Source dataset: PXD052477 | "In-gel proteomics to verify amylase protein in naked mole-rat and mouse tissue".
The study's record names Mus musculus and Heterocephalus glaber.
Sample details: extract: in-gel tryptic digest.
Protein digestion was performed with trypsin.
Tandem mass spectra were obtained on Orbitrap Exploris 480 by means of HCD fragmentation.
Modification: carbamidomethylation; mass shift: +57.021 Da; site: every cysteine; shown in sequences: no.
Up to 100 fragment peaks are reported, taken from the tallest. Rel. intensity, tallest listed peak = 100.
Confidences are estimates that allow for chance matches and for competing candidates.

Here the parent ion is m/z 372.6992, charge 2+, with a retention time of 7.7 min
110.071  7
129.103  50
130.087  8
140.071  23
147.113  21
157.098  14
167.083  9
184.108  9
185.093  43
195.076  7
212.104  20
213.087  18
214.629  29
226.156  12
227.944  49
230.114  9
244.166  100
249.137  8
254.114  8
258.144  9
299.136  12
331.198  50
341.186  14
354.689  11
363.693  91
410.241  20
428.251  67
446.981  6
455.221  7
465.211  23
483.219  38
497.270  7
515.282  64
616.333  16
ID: QTSPSPK 0.99
Molecular formula: C31H53N9O12
Mass error: +3.3 ppm
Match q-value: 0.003
Observed mass: 743.384 Da
Stretches of unproven order: none
Fragment ions: y1 at 147.113; y2 at 244.166; y3 at 331.198; y4 at 428.251; y4(2+) at 214.629; y5 at 515.282; y5(2+) at 258.144; y6 at 616.333; b2 at 230.114; y1-H2O at 129.103; y1-NH3 at 130.087; y2-H2O at 226.156; y4-H2O at 410.241; y5-H2O at 497.270; y5-H2O(2+) at 249.137; b2-H2O at 212.104; b2-NH3 at 213.087; b3-H2O at 299.136; b5-H2O at 483.219; prec-H2O(2+) at 363.693; int. SP-CO at 157.098; int. SP-H2O at 167.083; int. SP at 185.093